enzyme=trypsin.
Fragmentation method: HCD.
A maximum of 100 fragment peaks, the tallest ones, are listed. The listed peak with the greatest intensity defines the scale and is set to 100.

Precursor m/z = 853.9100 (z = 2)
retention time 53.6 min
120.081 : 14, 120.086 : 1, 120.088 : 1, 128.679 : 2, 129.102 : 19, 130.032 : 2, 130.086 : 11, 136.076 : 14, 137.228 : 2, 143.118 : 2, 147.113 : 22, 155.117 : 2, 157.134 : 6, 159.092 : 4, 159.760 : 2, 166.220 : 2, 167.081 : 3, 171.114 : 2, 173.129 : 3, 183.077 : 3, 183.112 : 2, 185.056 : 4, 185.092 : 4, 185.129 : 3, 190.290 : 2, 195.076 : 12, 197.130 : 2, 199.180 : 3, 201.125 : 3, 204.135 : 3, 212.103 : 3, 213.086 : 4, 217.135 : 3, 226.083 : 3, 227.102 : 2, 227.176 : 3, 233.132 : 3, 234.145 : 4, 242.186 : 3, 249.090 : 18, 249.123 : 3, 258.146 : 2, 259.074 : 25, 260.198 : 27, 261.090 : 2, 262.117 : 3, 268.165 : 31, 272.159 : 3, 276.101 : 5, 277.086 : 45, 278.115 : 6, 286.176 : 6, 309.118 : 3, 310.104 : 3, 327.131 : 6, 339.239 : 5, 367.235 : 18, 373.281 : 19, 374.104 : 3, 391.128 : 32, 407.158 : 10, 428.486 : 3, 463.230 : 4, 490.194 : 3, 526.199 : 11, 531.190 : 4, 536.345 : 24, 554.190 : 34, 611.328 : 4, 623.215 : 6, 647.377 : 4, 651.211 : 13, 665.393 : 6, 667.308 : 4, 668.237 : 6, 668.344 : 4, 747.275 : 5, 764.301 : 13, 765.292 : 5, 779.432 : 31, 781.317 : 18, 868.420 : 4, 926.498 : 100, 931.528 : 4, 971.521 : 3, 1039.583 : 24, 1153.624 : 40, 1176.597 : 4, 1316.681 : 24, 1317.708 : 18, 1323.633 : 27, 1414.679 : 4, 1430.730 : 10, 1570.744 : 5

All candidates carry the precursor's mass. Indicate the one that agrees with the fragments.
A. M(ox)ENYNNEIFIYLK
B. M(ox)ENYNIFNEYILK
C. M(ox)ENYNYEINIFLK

Answer: B
The number of matched b and y ions is 11 for A, 16 for B and 10 for C.

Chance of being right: 99%
Fragment assignments: 120.081 imm F, 129.102 y1-H2O, 130.086 y1-NH3, 136.076 imm Y, 147.113 y1, 199.180 internal IL-CO, 213.086 b2-CH4SO, 227.176 internal IL, 242.186 y2-H2O, 249.090 a2, 259.074 b2-H2O, 260.198 y2, 262.117 internal FN, 277.086 b2, 278.115 internal NY, 327.131 b3-CH4SO, 373.281 y3, 374.104 b3-NH3, 391.128 b3, 407.158 internal ENY, 490.194 b4-CH4SO, 526.199 a4, 536.345 y4, 554.190 b4, 647.377 y5-H2O, 651.211 b5-NH3, 665.393 y5, 668.237 b5, 764.301 b6-NH3, 779.432 y6, 781.317 b6, 926.498 y7, 1039.583 y8, 1153.624 y9, 1316.681 y10, 1430.730 y11